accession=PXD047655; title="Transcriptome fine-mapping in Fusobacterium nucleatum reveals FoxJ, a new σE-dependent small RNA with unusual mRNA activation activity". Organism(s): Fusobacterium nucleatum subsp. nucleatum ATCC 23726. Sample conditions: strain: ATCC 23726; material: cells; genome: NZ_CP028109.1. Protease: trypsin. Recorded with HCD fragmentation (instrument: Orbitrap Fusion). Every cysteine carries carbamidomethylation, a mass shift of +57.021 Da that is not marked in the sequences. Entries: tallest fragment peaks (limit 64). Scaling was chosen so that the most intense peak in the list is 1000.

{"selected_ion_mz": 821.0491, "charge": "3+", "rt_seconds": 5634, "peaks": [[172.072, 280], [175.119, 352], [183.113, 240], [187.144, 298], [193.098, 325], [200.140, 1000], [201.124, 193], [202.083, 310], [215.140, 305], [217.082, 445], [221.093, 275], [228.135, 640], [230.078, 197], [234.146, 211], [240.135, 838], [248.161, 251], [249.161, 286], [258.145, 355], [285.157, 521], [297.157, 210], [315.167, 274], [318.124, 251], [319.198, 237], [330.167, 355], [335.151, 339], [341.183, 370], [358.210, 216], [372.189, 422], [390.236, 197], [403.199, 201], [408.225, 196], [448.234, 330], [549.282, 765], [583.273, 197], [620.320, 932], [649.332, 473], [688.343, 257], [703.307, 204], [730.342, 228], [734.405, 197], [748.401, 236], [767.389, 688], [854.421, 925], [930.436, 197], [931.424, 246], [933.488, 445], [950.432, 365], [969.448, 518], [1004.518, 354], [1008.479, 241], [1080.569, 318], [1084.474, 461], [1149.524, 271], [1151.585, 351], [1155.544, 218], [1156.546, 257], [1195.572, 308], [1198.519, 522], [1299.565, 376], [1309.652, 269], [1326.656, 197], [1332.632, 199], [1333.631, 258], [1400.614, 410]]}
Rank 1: NLGTYGDGGLITTNDDSFATICR
Confidence: almost certain, 99%
Calculated mass: 2460.1227 Da; Intensity explained: 47%; Bond coverage: 14 of 22; Neutral mass: 2460.125 Da; Order taken from the database: N1-L2, T4-I11
Ions assigned:
m/z 175.12: y1
m/z 335.15: y2
m/z 448.23: y3
m/z 549.28: y4
m/z 620.32: y5
m/z 767.39: y6
m/z 854.42: y7
m/z 969.45: y8
m/z 1084.47: y9
m/z 1198.52: y10
m/z 1299.57: y11
m/z 1400.61: y12
m/z 228.14: b2
m/z 285.16: b3
m/z 318.12: y2-17
m/z 703.31: b7-18
m/z 930.44: b10-18
m/z 931.42: b10-17
m/z 200.14: a2
m/z 187.14: int(IT-28)
m/z 202.08: int(ND-28)
m/z 215.14: int(IT)
m/z 230.08: int(ND)
Likely co-fragmented peptide: GYISAFANAVYQNPK (2+), giving b2 221.09, y3 358.21, y5 649.33, y6 748.40, y9 1004.52, y10 1151.59, y12 1309.65